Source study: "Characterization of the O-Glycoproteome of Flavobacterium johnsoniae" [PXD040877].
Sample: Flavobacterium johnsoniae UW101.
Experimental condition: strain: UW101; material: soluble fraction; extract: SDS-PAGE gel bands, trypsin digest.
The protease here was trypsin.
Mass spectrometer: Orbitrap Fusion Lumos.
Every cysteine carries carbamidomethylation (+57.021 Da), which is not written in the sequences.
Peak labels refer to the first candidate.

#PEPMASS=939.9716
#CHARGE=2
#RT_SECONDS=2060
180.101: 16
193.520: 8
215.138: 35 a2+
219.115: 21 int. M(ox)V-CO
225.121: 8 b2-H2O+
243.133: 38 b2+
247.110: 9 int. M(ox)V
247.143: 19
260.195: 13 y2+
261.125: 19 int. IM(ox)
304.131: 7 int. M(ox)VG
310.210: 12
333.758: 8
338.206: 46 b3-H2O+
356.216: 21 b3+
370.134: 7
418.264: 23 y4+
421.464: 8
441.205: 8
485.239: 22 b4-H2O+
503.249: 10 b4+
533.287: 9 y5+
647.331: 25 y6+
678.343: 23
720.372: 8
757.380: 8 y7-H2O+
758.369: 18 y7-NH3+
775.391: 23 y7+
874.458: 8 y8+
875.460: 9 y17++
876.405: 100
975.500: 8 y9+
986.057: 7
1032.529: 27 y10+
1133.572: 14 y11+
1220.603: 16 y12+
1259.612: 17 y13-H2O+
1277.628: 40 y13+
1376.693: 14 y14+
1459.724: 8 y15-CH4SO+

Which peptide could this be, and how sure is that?
1. ELIM(ox)VGSTGTVQNDGTLK (very high)